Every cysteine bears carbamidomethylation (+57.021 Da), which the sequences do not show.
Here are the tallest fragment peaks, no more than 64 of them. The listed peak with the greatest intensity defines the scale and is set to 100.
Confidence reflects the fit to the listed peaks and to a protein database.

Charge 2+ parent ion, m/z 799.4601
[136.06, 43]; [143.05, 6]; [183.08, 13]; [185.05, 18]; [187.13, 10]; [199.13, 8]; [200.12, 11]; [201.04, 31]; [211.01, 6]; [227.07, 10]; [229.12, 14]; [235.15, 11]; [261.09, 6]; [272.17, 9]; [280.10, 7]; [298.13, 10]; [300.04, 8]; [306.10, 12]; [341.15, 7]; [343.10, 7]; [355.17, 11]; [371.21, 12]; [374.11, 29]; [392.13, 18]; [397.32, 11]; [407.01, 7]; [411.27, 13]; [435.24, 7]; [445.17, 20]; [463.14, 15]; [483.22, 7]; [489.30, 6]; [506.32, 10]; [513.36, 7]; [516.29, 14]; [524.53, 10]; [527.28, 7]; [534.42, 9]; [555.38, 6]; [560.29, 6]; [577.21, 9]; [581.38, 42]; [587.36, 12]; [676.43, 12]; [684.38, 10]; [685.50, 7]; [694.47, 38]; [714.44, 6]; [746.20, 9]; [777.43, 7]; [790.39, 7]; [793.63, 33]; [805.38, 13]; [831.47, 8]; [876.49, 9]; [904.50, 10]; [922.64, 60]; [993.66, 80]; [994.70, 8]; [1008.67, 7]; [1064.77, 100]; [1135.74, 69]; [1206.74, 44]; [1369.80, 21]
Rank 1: EVYAAAAEVLGLILR[Label:13C(6)15N(4)] (firm, 99%)
Modifications: a heavy SILAC label on R15
Theoretical neutral mass: 1596.9115 Da
Backbone bonds with an ion: 12 of 14
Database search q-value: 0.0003
From protein: DNA-dependent protein kinase catalytic subunit (PRKDC, P78527)
Labelled peaks: y1 at 185.05 | y2 at 298.13 | y3 at 411.27 | y5 at 581.38 | y6 at 694.47 | y7 at 793.63 | y7++ at 397.32 | y8 at 922.64 | y9 at 993.66 | y10 at 1064.77 | y11 at 1135.74 | y12 at 1206.74 | y13 at 1369.80 | b2 at 229.12 | b3 at 392.13 | b4 at 463.14 | b5 at 534.42 | b8 at 805.38 | b9 at 904.50 | y2-H2O at 280.10 | b2-H2O at 211.01 | b3-H2O at 374.11 | b4-H2O at 445.17 | b5-H2O at 516.29 | b6-H2O at 587.36 | a2 at 201.04 | a4 at 435.24 | a6 at 577.21 | a8 at 777.43 | y4-H2O or a5 at 506.32 | b7 or y6-H2O at 676.43 | p-H2O++ at 790.39 | imm Y at 136.06 | y9 isotope at 994.70

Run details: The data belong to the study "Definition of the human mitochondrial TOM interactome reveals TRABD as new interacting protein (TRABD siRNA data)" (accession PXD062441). The origin of the sample is Homo sapiens. Conditions of this sample: strain: HEK293 Flp-In T-REx; material: whole cell lysate; medium: SILAC DMEM high glucose with 10% dialyzed FBS; time: 72 h after siRNA transfection; silac mix: TRABD siRNA versus non-targeting siRNA. The digestion used trypsin. Instrument: Orbitrap Ascend; fragmentation: HCD. Fragment masses are of low resolution, good to about 0.5 m/z.